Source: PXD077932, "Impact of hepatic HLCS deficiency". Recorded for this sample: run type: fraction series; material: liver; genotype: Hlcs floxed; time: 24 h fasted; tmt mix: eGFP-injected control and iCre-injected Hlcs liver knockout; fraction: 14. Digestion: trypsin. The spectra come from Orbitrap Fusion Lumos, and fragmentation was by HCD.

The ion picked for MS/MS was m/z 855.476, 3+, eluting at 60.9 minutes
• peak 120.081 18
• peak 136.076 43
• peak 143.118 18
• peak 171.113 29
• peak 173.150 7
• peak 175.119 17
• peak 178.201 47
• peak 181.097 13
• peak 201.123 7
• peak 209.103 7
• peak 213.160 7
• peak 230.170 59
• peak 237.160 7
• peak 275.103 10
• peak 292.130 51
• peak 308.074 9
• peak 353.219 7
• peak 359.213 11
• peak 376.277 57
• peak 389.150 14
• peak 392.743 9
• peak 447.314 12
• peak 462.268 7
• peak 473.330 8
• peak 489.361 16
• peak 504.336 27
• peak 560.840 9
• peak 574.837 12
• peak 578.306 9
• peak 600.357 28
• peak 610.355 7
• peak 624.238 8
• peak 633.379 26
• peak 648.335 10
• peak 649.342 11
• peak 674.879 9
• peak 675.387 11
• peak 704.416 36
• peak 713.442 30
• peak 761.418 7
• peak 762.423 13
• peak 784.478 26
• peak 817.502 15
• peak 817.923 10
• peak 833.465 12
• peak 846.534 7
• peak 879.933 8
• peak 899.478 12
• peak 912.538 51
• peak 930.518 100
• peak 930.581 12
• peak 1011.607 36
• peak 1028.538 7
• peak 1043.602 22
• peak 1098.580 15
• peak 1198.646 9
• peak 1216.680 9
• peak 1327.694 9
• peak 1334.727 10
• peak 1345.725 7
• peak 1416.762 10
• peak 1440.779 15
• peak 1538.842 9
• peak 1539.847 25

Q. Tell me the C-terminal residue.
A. K (lysine).

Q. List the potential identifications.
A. [TMT6plex]-EIGAIAQVHAENGDLIAEGAK[TMT6plex]
Chance of being right: 99%

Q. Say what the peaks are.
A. 230.170 -> tag ion, 376.277 -> y1+, 912.538 -> b7+, 704.416 -> y5+, 1011.607 -> b8+, 713.442 -> b5+, 600.357 -> b4+, 504.336 -> y3+, 633.379 -> y4+, 784.478 -> b6+, 817.502 -> y6+, 447.314 -> y2+, 574.837 -> b9++, 930.581 -> y7+, 359.213 -> b1+, 817.923 -> b14++, 1416.762 -> y12+, 674.879 -> b11++, 1216.680 -> y10+, 610.355 -> b10++, 1345.725 -> y11+